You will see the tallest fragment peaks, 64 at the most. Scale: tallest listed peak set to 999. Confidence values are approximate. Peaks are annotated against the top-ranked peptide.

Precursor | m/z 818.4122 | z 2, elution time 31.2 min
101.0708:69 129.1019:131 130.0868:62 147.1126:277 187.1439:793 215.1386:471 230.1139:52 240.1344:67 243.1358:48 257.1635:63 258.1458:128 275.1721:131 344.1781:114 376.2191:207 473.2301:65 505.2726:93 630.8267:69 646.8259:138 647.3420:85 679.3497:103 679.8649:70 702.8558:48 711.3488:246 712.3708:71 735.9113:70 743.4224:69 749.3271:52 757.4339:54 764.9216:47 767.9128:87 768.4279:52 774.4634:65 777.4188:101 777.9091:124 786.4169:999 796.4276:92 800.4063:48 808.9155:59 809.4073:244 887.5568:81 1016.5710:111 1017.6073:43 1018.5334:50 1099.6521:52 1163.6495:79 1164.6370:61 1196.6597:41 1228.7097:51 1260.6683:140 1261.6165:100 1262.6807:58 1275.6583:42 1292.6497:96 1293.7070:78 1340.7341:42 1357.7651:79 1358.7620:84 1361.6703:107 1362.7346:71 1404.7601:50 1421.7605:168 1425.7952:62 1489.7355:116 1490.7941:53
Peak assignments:
101.07	imm. Q
129.10	y1-H2O
130.09	y1-NH3
147.11	y1
187.14	a2
215.14	b2
230.11	internal-TQ
243.14	internal-LE
258.15	y2-NH3
275.17	y2
344.18	b3
376.22	y3
473.23	b4
646.83	y10^2
679.35	y11-CH4SO^2
711.35	y11^2
786.42	parent-CH4SO^2
809.41	parent-H2O^2
1016.57	y8
1292.65	y10
1361.67	b11
1489.74	b12
Sequence: TLEEM(ox)ELRIETQK, probability 99%
Modifications: oxidation on M5
Precursor error: -5.3 ppm
Share of listed intensity explained: 61%
Bond coverage: 7 of 12

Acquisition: Source species: Homo sapiens. Proteins were subjected to digestion with trypsin. Acquired with HCD fragmentation.